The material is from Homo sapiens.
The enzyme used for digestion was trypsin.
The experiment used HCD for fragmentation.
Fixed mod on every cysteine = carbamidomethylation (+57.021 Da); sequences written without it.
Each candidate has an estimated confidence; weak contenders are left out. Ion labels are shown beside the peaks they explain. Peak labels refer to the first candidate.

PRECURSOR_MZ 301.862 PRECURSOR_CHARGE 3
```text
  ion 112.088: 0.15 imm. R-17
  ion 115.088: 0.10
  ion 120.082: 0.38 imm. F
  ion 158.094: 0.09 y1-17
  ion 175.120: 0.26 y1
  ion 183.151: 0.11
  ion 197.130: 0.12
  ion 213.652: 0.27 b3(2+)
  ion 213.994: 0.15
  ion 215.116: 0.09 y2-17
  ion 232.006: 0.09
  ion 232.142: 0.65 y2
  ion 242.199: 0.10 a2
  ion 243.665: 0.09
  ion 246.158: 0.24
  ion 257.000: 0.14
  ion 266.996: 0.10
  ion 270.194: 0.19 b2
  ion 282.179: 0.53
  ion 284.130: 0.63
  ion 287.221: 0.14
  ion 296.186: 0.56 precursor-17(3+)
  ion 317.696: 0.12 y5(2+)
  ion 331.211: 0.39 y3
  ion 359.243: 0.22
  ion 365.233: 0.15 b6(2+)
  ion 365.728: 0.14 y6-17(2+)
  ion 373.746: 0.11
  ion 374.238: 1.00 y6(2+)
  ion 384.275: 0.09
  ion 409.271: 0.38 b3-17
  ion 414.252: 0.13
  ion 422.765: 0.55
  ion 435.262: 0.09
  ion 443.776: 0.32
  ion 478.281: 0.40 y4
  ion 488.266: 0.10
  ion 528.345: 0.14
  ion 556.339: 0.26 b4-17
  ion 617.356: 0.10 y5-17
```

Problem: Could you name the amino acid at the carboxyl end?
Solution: Arginine, R.

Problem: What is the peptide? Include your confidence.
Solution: RIRFVGR
Probability: 99%

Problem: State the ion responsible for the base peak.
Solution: Ion y6(2+) is the peak at m/z 374.238: the last 6 residues (IRFVGR), charge 2+.

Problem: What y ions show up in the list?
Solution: y1, y2, y3, y4, y5 and y6.

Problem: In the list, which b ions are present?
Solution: b2, b3 and b6.

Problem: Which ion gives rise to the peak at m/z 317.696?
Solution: The peak at m/z 317.696 is y5(2+): the last 5 residues (RFVGR), charge 2+.